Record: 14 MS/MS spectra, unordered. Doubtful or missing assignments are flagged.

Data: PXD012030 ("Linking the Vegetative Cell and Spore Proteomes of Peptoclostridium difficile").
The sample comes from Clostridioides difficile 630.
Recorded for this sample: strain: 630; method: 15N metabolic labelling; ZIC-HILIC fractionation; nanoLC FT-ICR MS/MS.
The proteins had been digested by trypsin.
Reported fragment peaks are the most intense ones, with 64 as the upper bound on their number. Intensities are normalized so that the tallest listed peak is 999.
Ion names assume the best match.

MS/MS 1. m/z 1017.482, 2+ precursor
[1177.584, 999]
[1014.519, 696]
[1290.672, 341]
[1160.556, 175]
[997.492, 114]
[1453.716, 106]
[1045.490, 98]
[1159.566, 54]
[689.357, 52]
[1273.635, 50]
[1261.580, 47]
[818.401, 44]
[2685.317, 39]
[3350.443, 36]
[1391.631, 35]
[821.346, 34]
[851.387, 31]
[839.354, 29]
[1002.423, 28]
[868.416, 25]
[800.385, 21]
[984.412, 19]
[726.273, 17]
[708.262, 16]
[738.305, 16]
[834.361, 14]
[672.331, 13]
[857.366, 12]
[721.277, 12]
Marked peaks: y_6 at 689.357 | y_7 +E at 818.401 | y_9 +PV at 1014.519 | y_10 +Y at 1177.584 | y_11 +I at 1290.672 | y_12 +Y at 1453.716 | b_8 at 857.366 | y_6-NH3 at 672.331 | y_7-H2O at 800.385 | y_9-NH3 at 997.492 | y_10-H2O at 1159.566 | y_10-NH3 at 1160.556 | y_11-NH3 at 1273.635 | b_7-H2O at 726.273 | b_8-H2O at 839.354 | b_9-H2O at 1002.423
Candidates, best first: {"AYSDGSYIYPVENSNNIK": 0.90}
Calculated mass: 2032.9378 Da
Share of listed intensity explained: 87%
Order taken from the database: A1-S6, P10-V11, N13-K18

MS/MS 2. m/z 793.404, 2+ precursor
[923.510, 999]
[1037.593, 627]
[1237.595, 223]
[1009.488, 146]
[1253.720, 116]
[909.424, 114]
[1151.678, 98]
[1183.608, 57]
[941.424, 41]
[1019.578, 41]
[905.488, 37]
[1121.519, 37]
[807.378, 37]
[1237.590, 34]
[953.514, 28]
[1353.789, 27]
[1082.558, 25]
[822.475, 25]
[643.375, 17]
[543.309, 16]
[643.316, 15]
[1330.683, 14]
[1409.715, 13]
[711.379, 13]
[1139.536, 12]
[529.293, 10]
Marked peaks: y_7 at 822.475 | y_8 +M at 953.514 | y_9 +E at 1082.558 | y_10 +T at 1183.608 | y_11 +F at 1330.683 | y_12-H2O at 1409.715
Candidates, best first: {"ASPFTEMYSLQAIK": 0.90}
Calculated mass: 1584.7858 Da
Share of listed intensity explained: 6%
Order taken from the database: A1-P3, Y8-K14

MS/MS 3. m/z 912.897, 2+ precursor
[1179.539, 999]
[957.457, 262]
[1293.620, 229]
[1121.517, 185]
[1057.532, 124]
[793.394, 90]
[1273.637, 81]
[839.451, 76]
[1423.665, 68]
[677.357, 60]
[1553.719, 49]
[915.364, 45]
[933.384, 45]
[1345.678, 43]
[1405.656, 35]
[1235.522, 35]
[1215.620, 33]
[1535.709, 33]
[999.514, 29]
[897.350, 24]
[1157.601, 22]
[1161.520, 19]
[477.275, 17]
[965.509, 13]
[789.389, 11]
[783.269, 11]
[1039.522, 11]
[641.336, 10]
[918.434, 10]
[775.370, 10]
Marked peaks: y_7 at 789.389 | y_8 +E at 918.434 | y_11 +SDD at 1235.522
Candidates, best first: {"MVDMLSDDEGPFSPER": 0.60, "none of these": 0.40}

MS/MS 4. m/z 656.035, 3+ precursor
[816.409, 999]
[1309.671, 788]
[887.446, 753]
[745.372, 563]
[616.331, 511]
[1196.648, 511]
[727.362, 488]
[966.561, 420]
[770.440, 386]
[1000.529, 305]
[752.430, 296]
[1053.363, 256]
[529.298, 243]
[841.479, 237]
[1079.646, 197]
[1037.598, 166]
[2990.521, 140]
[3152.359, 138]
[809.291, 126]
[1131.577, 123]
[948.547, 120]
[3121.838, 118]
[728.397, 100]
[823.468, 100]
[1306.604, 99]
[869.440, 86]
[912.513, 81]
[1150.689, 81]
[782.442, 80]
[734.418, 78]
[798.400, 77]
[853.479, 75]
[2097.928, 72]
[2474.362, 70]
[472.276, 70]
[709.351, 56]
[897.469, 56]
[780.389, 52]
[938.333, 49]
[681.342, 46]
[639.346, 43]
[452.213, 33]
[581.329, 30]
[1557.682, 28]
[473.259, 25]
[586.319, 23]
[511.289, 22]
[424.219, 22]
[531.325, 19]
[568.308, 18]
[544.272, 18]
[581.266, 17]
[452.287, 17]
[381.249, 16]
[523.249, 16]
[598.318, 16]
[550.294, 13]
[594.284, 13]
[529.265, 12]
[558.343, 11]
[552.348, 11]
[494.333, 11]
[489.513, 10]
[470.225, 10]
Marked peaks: y_4 at 472.276 | y_5 +G at 529.298 | y_6 +S at 616.331 | y_7 +E at 745.372 | y_8 +A at 816.409 | y_9 +A at 887.446 | y_10 +I at 1000.529 | y_12 +PV at 1196.648 | b_5 at 529.265 | b_7 +KI at 770.440 | b_9 +PV at 966.561 | b_10 +I at 1079.646 | b_11 +A at 1150.689 | y_5-H2O at 511.289 | y_6-H2O at 598.318 | y_7-H2O at 727.362 | y_8-H2O at 798.400 | y_9-H2O at 869.440 | b_6-H2O at 639.346 | b_7-H2O at 752.430 | b_9-H2O at 948.547 | b_10-H2O++ at 531.325 | int PVIA at 381.249 | int PVIAA at 452.287 | int PVIAAE at 581.329
Candidates, best first: {"IATENKIPVIAAESGPVEK": 0.99}
Calculated mass: 1965.0783 Da
Share of listed intensity explained: 65%
Order taken from the database: I1-N5, K6-I7, P8-V9, P16-K19

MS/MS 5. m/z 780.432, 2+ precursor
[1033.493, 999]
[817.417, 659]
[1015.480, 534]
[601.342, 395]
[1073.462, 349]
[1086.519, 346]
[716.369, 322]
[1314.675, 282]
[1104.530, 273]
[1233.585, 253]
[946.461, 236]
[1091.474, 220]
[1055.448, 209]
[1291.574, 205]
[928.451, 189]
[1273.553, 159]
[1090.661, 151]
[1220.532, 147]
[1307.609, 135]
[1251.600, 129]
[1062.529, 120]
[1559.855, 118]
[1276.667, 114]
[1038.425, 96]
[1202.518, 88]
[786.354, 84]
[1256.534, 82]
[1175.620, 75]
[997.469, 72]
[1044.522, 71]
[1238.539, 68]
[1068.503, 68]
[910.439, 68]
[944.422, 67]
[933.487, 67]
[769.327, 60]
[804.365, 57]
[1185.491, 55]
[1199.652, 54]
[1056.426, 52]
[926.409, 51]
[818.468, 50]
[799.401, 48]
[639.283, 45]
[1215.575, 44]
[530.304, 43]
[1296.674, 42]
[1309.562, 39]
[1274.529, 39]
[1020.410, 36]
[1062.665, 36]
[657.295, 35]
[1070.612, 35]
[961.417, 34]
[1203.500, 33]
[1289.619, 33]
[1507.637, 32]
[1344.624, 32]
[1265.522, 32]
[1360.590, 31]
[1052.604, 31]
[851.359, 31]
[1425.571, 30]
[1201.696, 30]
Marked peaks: y_7 at 818.468 | y_8 +D at 933.487 | y_9 +E at 1062.529 | y_10 +L at 1175.620 | y_11 +T at 1276.667 | b_10 at 1070.612 | b_11 +E at 1199.652 | b_12 +D at 1314.675 | y_9-H2O at 1044.522 | b_10-H2O at 1052.604 | b_12-H2O at 1296.674 | prec at 1559.855
Candidates, best first: {"GIITLEDSKLEDVK": 0.90}
Calculated mass: 1558.8454 Da
Share of listed intensity explained: 12%
Order taken from the database: G1-I3, S8-L10, V13-K14

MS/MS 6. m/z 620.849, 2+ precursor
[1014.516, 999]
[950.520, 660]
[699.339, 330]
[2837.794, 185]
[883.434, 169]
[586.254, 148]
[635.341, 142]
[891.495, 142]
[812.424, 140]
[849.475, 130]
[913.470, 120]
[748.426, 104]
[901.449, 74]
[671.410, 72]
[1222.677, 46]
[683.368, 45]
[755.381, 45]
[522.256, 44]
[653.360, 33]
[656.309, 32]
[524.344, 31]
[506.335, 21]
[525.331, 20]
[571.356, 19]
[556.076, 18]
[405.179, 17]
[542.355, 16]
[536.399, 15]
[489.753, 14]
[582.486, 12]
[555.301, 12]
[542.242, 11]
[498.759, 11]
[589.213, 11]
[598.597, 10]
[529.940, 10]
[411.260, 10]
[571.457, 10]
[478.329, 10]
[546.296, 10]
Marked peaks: y_4 at 586.254 | y_5 +L at 699.339 | y_6 +L at 812.424 | y_7 +T at 913.470 | y_8 +T at 1014.516 | b_5 at 542.355 | y_3-H2O at 405.179 | y_4-CH4SO at 522.256 | y_5-CH4SO at 635.341 | y_6-CH4SO at 748.426 | y_7-CH4SO at 849.475 | y_8-CH4SO at 950.520 | y_8-H2O++ at 498.759 | y_9-H2O++ at 555.301 | b_4-H2O at 411.260 | b_5-H2O at 524.344
Candidates, best first: {"ILTTLLYEM(+15.99)K": 0.99}
Calculated mass: 1239.6785 Da
Share of listed intensity explained: 74%
Order taken from the database: Y7-K10

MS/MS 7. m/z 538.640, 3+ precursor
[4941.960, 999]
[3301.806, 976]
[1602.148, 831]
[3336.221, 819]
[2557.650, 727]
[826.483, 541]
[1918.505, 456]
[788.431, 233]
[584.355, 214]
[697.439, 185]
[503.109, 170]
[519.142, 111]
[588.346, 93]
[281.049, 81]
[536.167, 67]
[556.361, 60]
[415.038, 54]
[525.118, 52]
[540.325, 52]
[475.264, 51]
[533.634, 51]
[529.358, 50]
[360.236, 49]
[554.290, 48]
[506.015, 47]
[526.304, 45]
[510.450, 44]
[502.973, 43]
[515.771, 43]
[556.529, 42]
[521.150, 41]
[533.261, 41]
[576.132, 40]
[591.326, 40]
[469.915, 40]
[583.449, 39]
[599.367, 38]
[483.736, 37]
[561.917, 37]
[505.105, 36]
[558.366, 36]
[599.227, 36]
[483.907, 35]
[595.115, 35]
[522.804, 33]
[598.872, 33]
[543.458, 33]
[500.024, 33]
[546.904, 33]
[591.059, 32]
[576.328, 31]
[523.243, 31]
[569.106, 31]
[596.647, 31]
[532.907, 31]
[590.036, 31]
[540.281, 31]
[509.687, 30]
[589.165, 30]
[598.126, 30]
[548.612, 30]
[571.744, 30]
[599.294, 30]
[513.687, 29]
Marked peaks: y_3 +KGR at 360.236 | y_4 +D at 475.264 | y_5 +L at 588.346 | y_7 +AE at 788.431 | b_6 at 584.355 | b_7 +I at 697.439 | b_8 +E at 826.483 | a_6 at 556.361
Candidates, best first: {"RAVGTVIEAELDKGR": 0.90}
Calculated mass: 1612.8897 Da
Share of listed intensity explained: 17%
Order taken from the database: R1-V6, A9-E10, K13-R15

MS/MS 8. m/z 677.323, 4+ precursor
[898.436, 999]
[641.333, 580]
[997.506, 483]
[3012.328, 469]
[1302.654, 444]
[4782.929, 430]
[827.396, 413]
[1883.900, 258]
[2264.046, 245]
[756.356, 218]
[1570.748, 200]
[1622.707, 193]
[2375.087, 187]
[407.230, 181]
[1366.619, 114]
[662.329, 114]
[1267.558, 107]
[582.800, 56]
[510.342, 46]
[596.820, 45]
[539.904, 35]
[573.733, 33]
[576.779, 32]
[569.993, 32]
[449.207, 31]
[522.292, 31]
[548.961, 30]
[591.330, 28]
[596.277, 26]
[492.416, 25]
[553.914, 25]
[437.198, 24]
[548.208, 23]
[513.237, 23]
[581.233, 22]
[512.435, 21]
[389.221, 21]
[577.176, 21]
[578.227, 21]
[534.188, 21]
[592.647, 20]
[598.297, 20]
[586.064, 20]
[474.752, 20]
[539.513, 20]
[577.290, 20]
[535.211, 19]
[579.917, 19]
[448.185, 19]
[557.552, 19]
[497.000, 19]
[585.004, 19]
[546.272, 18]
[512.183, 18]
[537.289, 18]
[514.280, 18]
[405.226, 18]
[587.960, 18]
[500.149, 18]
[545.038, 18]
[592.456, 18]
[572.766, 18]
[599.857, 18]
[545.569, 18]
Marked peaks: y_3 +PYK at 407.230 | y_5 +SF at 641.333 | y_6 +D at 756.356 | y_7 +A at 827.396 | y_8 +A at 898.436 | y_9 +V at 997.506 | y_12 +PAH at 1302.654 | y_14 +HM at 1570.748 | y_21 at 2264.046 | y_3-H2O at 389.221 | y_22-H2O at 2375.087 | int PAHV at 405.226 | int HMPA at 437.198
Candidates, best first: {"EAIESGGYETVHMPAHVAADSFPYK": 0.90}
Calculated mass: 2705.2432 Da
Share of listed intensity explained: 59%
Order taken from the database: E1-E4, S5-V11, H12-M13, P14-H16, S21-F22, P23-K25

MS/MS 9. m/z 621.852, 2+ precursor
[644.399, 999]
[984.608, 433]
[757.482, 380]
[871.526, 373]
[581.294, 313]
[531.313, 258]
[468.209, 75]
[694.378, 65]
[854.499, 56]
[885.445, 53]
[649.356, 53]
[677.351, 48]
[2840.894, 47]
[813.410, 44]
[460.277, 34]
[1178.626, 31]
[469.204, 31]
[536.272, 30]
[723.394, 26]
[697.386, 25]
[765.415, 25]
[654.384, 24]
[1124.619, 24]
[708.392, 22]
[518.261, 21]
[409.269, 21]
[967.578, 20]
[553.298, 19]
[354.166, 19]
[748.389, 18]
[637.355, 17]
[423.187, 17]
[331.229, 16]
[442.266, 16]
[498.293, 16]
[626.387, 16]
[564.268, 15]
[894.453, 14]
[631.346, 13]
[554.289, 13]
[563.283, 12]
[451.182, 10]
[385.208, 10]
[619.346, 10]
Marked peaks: y_4 at 460.277 | y_5 +A at 531.313 | y_6 +L at 644.399 | y_7 +I at 757.482 | y_8 +N at 871.526 | y_9 +L at 984.608 | y_4-H2O at 442.266 | y_6-H2O at 626.387 | y_8-NH3 at 854.499 | y_9-NH3 at 967.578 | b_3-H2O at 354.166 | b_4-H2O at 468.209 | b_5-H2O at 581.294 | b_6-H2O at 694.378 | b_7-H2O at 765.415 | b_8-H2O at 894.453 | int AEIA at 385.208
Candidates, best first: {"EELNILAEIAK": 0.99}
Calculated mass: 1241.6867 Da
Share of listed intensity explained: 82%
Order taken from the database: E8-K11

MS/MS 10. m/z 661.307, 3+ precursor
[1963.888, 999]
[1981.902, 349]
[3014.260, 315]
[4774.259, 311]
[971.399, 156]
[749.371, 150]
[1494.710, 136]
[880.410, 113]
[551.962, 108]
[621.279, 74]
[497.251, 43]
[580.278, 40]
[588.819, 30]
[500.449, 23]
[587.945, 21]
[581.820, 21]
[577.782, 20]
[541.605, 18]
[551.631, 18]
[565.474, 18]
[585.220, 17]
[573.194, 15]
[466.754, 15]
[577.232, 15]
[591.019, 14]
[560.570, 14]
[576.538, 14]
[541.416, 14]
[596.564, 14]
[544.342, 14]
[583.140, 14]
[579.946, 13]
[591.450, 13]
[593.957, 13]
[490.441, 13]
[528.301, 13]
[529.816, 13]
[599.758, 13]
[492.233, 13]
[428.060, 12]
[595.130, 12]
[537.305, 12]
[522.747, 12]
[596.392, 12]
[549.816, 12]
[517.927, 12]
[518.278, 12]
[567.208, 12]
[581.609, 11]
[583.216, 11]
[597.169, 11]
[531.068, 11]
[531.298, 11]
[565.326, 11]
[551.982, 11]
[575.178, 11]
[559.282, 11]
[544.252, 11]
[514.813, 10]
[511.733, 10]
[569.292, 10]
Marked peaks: y_4 at 492.233 | y_5 +E at 621.279 | y_6 +K at 749.371 | y_7 +M at 880.410 | y_8++ +L at 497.251 | y_13 at 1494.710 | y_14+++ +K at 541.605 | y_15+++ +D at 579.946 | b_5-H2O at 585.220 | b_9-H2O at 971.399 | prec at 1981.902
Candidates, best first: {"EDDKDVTADLMKEESEK": 0.90}
Calculated mass: 1980.8834 Da
Share of listed intensity explained: 31%
Order taken from the database: E1-D2, D5-D9, E14-K17

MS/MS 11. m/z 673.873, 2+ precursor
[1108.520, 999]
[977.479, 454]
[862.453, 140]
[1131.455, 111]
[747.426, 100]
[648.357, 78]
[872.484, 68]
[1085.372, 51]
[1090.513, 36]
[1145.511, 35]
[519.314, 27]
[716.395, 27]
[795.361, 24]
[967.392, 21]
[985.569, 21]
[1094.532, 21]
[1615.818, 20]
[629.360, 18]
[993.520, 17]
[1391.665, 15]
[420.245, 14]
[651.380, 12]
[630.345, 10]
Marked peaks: y_7 at 629.360 | y_8 +S at 716.395 | y_10 +GV at 872.484 | y_11 +I at 985.569
Candidates, best first: {"DVFIGVSGPGAVTK": 0.90}
Calculated mass: 1345.7242 Da
Share of listed intensity explained: 6%
Order taken from the database: D1-F3, G5-V6, G8-K14

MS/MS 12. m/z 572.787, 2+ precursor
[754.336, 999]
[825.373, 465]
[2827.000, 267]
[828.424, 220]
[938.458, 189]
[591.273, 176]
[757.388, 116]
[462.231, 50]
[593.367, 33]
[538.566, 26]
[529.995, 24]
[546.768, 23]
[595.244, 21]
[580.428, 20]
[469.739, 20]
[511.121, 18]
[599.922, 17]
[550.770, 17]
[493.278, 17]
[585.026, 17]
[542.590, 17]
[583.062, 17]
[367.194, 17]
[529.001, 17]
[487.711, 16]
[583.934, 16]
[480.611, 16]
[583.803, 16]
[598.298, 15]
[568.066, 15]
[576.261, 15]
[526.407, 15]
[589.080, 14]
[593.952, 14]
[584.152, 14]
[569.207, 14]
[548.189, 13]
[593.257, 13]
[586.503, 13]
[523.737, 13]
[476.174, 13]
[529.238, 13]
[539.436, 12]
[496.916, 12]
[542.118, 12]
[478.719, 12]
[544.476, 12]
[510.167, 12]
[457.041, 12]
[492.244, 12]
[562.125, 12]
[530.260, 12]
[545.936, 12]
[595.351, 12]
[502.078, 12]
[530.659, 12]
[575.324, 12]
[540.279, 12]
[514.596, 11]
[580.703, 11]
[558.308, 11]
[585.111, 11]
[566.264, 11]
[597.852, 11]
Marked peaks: y_4 at 493.278 | y_6 +TY at 757.388 | y_7 +A at 828.424 | y_8-H2O at 938.458 | y_8-H2O++ at 469.739
Candidates, best first: {"TSQATYAQFK": 0.90}
Calculated mass: 1143.5560 Da
Share of listed intensity explained: 17%
Order taken from the database: T1-Q3, T5-Y6, A7-K10

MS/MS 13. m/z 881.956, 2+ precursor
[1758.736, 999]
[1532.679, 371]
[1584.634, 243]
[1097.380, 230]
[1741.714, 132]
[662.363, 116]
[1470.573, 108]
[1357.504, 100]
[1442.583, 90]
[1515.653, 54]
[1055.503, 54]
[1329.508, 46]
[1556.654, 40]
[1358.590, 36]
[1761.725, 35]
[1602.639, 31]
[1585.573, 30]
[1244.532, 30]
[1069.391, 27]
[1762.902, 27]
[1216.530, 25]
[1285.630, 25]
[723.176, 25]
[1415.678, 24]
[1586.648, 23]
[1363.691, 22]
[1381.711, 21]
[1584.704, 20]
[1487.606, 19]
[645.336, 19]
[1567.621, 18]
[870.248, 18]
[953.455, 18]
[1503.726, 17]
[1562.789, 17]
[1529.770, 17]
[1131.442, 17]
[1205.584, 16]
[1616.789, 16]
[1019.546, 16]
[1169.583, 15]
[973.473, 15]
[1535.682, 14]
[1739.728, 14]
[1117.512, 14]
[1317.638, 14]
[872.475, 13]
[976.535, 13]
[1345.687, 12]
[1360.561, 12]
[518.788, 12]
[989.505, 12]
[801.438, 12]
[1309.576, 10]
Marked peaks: y_7 at 989.505 | y_9 +TD at 1205.584 | y_12 +PFL at 1562.789 | b_11 at 1317.638 | b_12 +W at 1503.726 | b_13 +L at 1616.789 | prec at 1762.902
Candidates, best first: {"ISPFLTDEEREWLK": 0.90}
Calculated mass: 1761.8938 Da
Share of listed intensity explained: 4%
Order taken from the database: I1-S2, P3-L5, T6-D7, E8-E11

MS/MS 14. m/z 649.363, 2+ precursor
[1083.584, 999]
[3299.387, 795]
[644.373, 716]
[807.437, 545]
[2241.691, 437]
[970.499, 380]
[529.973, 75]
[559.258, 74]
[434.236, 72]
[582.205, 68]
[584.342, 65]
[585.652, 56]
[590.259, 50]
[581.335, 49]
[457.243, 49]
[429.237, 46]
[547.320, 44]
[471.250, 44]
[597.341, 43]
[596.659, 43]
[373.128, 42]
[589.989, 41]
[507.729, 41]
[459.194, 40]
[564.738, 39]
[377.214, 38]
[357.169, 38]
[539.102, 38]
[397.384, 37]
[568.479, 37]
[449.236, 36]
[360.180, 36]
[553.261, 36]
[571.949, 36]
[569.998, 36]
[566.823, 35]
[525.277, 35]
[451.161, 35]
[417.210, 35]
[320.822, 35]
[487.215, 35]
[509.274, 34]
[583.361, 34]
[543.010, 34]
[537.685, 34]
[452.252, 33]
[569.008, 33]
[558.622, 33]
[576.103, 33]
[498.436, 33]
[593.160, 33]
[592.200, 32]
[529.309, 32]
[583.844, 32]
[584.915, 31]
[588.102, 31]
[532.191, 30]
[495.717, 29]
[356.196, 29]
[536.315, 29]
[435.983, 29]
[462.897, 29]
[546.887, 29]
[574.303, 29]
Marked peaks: y_4 at 434.236 | y_5 +L at 547.320 | y_6 +P at 644.373 | y_7 +Y at 807.437 | y_8 +Y at 970.499 | y_9 +L at 1083.584 | y_4-NH3 at 417.210 | y_5-H2O at 529.309
Candidates, best first: {"TILYYPLTTGR": 0.99}
Calculated mass: 1296.7078 Da
Share of listed intensity explained: 46%
Order taken from the database: T1-I2, T8-R11